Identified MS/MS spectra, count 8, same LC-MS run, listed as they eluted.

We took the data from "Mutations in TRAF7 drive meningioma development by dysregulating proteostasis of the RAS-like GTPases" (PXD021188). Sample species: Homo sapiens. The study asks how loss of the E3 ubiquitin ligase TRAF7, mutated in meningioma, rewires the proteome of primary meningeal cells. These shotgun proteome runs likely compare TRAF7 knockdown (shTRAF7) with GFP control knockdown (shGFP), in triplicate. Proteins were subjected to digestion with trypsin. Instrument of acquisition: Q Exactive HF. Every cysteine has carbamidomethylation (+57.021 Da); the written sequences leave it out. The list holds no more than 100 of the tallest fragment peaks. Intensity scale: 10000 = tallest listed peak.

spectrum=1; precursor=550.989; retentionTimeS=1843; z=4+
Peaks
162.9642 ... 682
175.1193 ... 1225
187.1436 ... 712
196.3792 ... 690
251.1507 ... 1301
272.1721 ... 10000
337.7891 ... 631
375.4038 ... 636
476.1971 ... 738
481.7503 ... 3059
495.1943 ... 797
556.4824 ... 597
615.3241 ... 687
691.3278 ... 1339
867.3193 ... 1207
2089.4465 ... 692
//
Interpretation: DNQHQDEAEGDPGNRHEPR 0.90
Modifications: none; Theoretical neutral mass: 2199.9278 Da; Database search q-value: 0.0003
Fragment matches: y1 at 175.1193, y2 at 272.1721, y8++ at 481.7503, b4 at 495.1943, b7 at 867.3193, internal PGNRHE at 691.3278

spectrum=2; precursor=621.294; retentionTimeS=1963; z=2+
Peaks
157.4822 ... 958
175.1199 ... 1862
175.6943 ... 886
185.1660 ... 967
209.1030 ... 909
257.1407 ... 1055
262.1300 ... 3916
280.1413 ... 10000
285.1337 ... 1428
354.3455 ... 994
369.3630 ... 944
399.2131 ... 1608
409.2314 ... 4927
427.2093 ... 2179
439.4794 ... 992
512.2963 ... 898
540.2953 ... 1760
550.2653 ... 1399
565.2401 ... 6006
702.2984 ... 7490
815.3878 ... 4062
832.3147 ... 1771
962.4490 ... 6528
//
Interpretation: AAHFLHGCNSK 0.99
Modifications: only the fixed ones; Theoretical neutral mass: 1240.5771 Da; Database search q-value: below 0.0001
Fragment matches: y5 at 565.2401, y6 at 702.2984, y7 at 815.3878, y8 at 962.4490, y9++ at 550.2653, b3 at 280.1413, b4 at 427.2093, b5 at 540.2953, b3-H2O at 262.1300, a4 at 399.2131, a5 at 512.2963, internal AH at 209.1030, internal HF-CO at 257.1407, internal HF at 285.1337

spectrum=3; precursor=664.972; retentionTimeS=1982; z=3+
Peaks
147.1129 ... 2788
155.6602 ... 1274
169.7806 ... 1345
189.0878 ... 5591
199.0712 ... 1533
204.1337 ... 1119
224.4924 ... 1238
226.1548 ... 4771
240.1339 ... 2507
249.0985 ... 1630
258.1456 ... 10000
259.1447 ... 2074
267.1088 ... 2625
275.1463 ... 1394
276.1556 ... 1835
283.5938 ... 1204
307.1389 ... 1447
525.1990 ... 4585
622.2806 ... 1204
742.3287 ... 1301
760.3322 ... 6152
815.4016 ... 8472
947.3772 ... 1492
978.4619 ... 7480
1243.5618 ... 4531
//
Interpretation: HEEEPKPEEKPEEEEK 0.90
Modifications: none; Theoretical neutral mass: 1991.8960 Da; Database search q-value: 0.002
Fragment matches: y1 at 147.1129, y2 at 276.1556, y6 at 760.3322, y10 at 1243.5618, y10++ at 622.2806, b2 at 267.1088, b4 at 525.1990, y2-H2O at 258.1456, y6-H2O at 742.3287, b2-H2O at 249.0985, internal PK at 226.1548

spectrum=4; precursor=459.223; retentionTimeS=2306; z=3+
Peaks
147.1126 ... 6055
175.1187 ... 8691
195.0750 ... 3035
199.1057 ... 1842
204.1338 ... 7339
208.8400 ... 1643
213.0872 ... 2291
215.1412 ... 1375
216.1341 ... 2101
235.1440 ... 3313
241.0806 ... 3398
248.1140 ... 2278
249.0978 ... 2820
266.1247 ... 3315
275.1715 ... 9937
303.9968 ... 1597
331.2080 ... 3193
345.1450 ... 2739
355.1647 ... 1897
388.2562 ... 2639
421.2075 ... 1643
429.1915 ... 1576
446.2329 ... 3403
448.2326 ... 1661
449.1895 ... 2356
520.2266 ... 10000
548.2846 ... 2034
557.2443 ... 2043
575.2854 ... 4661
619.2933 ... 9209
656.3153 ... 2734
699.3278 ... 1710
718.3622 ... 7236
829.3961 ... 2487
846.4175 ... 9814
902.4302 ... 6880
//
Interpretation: EESKPEQCLAGK 0.99
Modifications: only the fixed ones; Theoretical neutral mass: 1374.6449 Da; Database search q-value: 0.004
Fragment matches: y1 at 147.1126, y2 at 204.1338, y3 at 275.1715, y4 at 388.2562, y5 at 548.2846, y8 at 902.4302, b2-H2O at 241.0806

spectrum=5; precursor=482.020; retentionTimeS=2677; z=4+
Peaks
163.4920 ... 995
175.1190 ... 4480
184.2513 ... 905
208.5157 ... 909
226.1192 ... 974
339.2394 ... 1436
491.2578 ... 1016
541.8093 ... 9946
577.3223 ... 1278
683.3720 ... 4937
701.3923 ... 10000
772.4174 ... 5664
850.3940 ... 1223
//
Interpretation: KPLTSSSAAPQRPISTQR 0.90
Modifications: none; Theoretical neutral mass: 1924.0490 Da; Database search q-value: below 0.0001
Fragment matches: y1 at 175.1190, y4 at 491.2578, y9++ at 541.8093, y10++ at 577.3223, b3 at 339.2394, b7 at 701.3923, b8 at 772.4174, b7-H2O at 683.3720, internal PQ at 226.1192

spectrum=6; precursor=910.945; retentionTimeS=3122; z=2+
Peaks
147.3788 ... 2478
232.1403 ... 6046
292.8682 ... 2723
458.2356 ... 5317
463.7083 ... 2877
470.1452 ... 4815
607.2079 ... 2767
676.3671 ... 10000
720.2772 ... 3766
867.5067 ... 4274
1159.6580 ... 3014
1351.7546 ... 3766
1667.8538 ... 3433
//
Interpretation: GCHDHLTLSVSRPEGR 0.90
Modifications: only the fixed ones; Theoretical neutral mass: 1819.8748 Da; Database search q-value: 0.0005
Fragment matches: y2 at 232.1403, y4 at 458.2356, y12 at 1351.7546, y12++ at 676.3671, b4 at 470.1452, b5 at 607.2079, b6 at 720.2772

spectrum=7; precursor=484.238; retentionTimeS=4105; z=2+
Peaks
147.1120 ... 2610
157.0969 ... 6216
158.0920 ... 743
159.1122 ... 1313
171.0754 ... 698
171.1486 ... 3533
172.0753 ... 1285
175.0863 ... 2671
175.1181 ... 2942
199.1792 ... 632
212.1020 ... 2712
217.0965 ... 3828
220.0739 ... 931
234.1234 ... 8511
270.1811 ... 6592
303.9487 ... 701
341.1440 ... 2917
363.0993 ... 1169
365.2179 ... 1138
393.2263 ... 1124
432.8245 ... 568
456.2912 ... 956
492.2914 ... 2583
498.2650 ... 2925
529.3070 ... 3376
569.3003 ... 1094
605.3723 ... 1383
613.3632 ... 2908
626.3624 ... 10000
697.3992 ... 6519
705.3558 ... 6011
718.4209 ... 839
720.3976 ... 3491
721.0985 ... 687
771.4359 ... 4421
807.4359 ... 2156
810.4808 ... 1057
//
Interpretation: CSDIVFAR 0.99
Modifications: only the fixed ones; Theoretical neutral mass: 966.4593 Da; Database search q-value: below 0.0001
Fragment matches: y1 at 175.1181, y3 at 393.2263, y4 at 492.2914, y5 at 605.3723, y6 at 720.3976, y7 at 807.4359, b3 at 363.0993, y1-NH3 at 158.0920, a2 at 220.0739

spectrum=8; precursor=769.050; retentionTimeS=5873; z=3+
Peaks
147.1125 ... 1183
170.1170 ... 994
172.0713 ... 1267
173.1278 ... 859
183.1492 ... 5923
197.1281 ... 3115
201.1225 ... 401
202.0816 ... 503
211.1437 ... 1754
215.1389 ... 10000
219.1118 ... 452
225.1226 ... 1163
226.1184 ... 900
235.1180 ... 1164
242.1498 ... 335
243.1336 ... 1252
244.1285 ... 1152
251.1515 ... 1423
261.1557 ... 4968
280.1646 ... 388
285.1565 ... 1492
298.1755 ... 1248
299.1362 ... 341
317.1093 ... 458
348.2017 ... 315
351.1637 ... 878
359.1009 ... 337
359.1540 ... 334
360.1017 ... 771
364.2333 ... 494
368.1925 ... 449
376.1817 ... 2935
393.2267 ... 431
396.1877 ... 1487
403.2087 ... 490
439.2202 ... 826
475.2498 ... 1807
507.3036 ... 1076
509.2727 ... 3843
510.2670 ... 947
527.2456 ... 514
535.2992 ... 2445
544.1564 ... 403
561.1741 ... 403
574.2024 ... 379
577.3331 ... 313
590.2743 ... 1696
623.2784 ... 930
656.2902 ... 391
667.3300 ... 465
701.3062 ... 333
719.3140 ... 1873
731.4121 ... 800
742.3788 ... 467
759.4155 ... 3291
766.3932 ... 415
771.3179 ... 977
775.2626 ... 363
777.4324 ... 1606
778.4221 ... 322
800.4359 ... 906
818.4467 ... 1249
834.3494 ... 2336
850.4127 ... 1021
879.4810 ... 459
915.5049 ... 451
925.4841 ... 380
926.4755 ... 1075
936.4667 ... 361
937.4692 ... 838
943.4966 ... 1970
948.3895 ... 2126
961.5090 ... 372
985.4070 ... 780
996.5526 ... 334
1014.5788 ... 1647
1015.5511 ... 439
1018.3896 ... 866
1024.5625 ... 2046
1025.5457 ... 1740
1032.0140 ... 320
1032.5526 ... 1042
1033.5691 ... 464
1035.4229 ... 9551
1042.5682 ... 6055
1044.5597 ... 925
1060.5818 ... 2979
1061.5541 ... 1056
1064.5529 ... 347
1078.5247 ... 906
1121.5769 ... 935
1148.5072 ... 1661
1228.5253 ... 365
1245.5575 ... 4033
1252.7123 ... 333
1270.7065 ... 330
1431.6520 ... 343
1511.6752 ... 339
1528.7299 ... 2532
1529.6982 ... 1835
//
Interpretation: EIGNLLHPSVPISNDEDVDNK 0.99
Modifications: none; Theoretical neutral mass: 2304.1234 Da; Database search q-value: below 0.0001
Fragment matches: y1 at 147.1125, y2 at 261.1557, y3 at 376.1817, y4 at 475.2498, y5 at 590.2743, y6 at 719.3140, y7 at 834.3494, y8 at 948.3895, y9 at 1035.4229, y10 at 1148.5072, y11 at 1245.5575, y11++ at 623.2784, y13 at 1431.6520, y14 at 1528.7299, y19++ at 1032.0140, b2 at 243.1336, b7 at 777.4324, b9 at 961.5090, b10 at 1060.5818, b12 at 1270.7065, y2-NH3 at 244.1285, y3-NH3 at 359.1540, y6-H2O at 701.3062, y6-H2O++ at 351.1637, y9-NH3 at 1018.3896, y11-NH3 at 1228.5253, y14-NH3 at 1511.6752, y17-H2O++ at 937.4692, b2-H2O at 225.1226, b4-H2O at 396.1877, b5-H2O at 509.2727, b7-H2O at 759.4155, b9-H2O at 943.4966, b10-H2O at 1042.5682, b12-H2O at 1252.7123, a2 at 215.1389, internal GN at 172.0713, internal IS-CO at 173.1278, internal PI-CO at 183.1492, internal VP at 197.1281, internal IS at 201.1225, internal SN at 202.0816, internal PI at 211.1437, internal HP at 235.1180, internal LH at 251.1515, internal PIS-H2O at 280.1646, internal IGN at 285.1565, internal PIS at 298.1755, internal SND at 317.1093, internal LHP at 348.2017, internal DED at 360.1017, internal LLH at 364.2333, internal PISND at 527.2456, internal PISNDE at 656.2902